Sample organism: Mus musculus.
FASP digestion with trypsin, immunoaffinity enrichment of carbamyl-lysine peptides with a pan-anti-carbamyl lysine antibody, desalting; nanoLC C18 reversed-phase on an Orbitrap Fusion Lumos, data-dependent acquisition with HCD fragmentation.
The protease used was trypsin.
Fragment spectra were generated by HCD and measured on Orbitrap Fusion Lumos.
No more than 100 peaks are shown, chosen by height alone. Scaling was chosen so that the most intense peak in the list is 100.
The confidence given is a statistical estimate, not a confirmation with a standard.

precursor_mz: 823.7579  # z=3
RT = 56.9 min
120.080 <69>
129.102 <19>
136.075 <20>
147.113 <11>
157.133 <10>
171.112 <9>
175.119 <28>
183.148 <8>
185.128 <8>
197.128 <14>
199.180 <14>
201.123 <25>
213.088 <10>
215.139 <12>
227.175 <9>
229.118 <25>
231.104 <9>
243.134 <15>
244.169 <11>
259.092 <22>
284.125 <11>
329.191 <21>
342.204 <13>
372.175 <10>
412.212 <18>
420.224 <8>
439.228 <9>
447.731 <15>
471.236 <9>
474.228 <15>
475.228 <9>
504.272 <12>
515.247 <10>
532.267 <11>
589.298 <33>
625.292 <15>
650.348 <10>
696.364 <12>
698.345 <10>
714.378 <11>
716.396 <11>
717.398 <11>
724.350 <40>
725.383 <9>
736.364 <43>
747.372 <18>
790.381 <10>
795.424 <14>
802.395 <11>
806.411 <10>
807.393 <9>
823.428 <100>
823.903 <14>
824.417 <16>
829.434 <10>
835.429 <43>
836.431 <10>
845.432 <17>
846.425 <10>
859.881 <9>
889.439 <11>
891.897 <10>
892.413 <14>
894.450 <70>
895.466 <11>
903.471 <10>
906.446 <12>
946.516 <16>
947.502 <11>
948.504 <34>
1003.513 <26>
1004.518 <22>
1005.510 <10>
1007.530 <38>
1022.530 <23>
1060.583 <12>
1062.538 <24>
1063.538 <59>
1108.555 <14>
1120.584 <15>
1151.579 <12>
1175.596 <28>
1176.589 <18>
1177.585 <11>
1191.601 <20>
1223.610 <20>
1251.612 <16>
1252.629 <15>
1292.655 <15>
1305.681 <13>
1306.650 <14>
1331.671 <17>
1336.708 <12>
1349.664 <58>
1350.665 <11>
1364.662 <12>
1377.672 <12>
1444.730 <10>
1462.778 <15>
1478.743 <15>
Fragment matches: 894.45 -> b9, 120.08 -> immonium F, 1063.54 -> y9, 1349.66 -> y12, 835.43 -> y7, 736.36 -> y6, 724.35 -> b7, 1007.53 -> b10, 948.50 -> y8, 589.30 -> y5, 175.12 -> y1, 1191.60 -> y10, 412.21 -> b8^2, 1331.67 -> y12-H2O, 1292.66 -> y11, 1462.78 -> y13, 447.73 -> b9^2, 504.27 -> b10^2, 1350.67 -> y12+i, 532.27 -> y4, 1444.73 -> y13-H2O, 836.43 -> y7+i, 515.25 -> y4-NH3
Likeliest peptide: GHMLADVVAIIGTQDIVFGEIDR
Estimated probability: 90%
Formula: C109H177N29O34S; Calculated mass: 2468.2733 Da; Explained intensity: 37%; Cleavages seen: 14 of 22; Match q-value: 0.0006; Protein: NADH dehydrogenase [ubiquinone] iron-sulfur protein 2, mitochondrial (Ndufs2, Q91WD5); Location: 441-463; Observed mass: 2468.252 Da; Order taken from the database: G1-V7, E20-D22